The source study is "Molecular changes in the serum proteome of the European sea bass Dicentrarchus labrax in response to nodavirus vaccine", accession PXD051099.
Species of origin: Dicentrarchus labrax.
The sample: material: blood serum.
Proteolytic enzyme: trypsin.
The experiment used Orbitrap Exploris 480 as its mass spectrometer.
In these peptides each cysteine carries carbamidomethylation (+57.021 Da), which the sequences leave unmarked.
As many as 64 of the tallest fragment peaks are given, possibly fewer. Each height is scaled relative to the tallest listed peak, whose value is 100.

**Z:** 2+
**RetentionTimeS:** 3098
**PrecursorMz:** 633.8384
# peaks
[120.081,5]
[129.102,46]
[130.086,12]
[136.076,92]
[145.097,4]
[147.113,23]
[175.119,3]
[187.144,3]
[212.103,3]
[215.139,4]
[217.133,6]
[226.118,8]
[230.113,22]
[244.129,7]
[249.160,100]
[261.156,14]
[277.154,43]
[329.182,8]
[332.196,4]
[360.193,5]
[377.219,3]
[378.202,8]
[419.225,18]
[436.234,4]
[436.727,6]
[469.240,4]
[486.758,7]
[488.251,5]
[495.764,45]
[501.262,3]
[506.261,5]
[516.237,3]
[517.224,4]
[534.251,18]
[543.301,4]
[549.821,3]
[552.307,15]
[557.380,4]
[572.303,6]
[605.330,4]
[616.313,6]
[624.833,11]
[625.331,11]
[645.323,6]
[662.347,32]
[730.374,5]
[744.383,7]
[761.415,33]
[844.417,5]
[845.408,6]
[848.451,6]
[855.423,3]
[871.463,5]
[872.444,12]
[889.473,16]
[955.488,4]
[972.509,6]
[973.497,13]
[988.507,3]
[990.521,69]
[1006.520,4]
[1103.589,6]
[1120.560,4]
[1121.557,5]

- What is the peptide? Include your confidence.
  1. YLTQVKDSANK (99%)

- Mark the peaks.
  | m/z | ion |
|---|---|
| 249.16 | a2 |
| 136.08 | imm. Y |
| 990.52 | y9 |
| 129.10 | y1-H2O |
| 495.76 | y9 2+ |
| 277.15 | b2 |
| 761.42 | y7 |
| 662.35 | y6 |
| 147.11 | y1 |
| 230.11 | int(TQ) |
| 419.23 | y4 |
| 534.25 | y5 |
| 889.47 | y8 |
| 552.31 | y10 2+ |
| 261.16 | y2 |
| 973.50 | y9-NH3 |
| 130.09 | y1-NH3 |
| 872.44 | y8-NH3 |
| 625.33 | precursor-H2O 2+ isotope |
| 624.83 | precursor-H2O 2+ |
| 378.20 | b3 |
| 329.18 | int(TQV) |
| 744.38 | y7-NH3 |
| 244.13 | y2-NH3 |
| 486.76 | y9-H2O 2+ |
| 436.73 | y8-NH3 2+ |
| 972.51 | y9-H2O |
| 848.45 | b7 |
| 645.32 | y6-NH3 |
| 506.26 | b4 |
| 488.25 | b4-H2O |
| 1121.56 | b10 isotope |
| 360.19 | b3-H2O |
| 871.46 | y8-H2O |
| 436.23 | y8-H2O 2+ |
| 1006.52 | b9 |
| 605.33 | b5 |
| 543.30 | y10-H2O 2+ |
| 1120.56 | b10 |
| 332.20 | y3 |
| 215.14 | int(LT) |
| 517.22 | y5-NH3 |
| 212.10 | int(TQ-H2O) |
| 187.14 | int(LT-CO) |
| 988.51 | b9-H2O |
| 516.24 | y5-H2O |